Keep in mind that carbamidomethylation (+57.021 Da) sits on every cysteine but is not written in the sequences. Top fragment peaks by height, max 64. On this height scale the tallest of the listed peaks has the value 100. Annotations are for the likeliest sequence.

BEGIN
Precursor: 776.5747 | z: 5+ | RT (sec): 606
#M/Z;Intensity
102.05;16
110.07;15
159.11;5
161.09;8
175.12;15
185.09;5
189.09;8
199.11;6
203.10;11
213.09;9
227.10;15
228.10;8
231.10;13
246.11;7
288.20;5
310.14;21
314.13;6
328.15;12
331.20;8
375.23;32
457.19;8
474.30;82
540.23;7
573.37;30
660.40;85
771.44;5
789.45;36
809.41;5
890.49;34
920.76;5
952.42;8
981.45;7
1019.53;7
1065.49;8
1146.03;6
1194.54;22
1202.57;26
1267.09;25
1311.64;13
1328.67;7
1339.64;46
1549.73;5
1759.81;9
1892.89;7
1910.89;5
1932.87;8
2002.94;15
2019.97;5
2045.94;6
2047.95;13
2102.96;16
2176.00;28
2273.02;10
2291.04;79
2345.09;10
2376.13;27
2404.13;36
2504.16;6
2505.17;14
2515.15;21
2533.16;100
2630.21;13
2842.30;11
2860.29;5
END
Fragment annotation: y1+ +R = 175.12, y2+ +L = 288.20, y3+ +S = 375.23, y4+ +V = 474.30, y5+ +V = 573.37, y6+ +S = 660.40, y7+ +E = 789.45, y8+ +T = 890.49, y9+ +E = 1019.53, b2+ +TS = 189.09, b3+ +G = 246.11, b12+ = 1202.57, b13+ +H = 1339.64, b19+ = 1910.89, b20+ +H = 2047.95, b22+ +EN = 2291.04, b22++ = 1146.03, b23+ +L = 2404.13, b24+ +E = 2533.16, b24++ = 1267.09, b25+ +P = 2630.21, b27+ +ET = 2860.29, y12-H2O+ = 1328.67, b3-H2O+ = 228.10, b19-H2O+ = 1892.89, b22-H2O+ = 2273.02, b24-H2O+ = 2515.15, b27-H2O+ = 2842.30, a2+ = 161.09, a13+ = 1311.64, a20+ = 2019.97, a23+ = 2376.13, a24+ = 2505.17, internal-PS = 185.09, internal-EP-CO = 199.11, internal-ET-CO = 203.10, internal-ET-H2O = 213.09, internal-EP = 227.10, internal-ET = 231.10, internal-PET-H2O = 310.14, internal-PET = 328.15, internal-EPET = 457.19, Imm-E = 102.05, Imm-H = 110.07
Match: TSGIGDSRPPSFHPNVSSSHENLEPETETESVVSLR (99%)
Modifications: none | Elemental formula: C163H256N48O62 | Monoisotopic mass: 3877.8355 Da | Precursor error: +0.4 ppm | Matched intensity: 83% | Bond coverage: 19 of 35

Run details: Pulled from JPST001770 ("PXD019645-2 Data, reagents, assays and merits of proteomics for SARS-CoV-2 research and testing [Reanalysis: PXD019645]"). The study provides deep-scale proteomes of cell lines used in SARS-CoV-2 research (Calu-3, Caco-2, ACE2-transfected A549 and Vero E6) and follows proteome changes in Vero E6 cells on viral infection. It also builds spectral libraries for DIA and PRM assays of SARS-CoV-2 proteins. Proteins were digested with trypsin. Acquisition instrument: Orbitrap Fusion Lumos.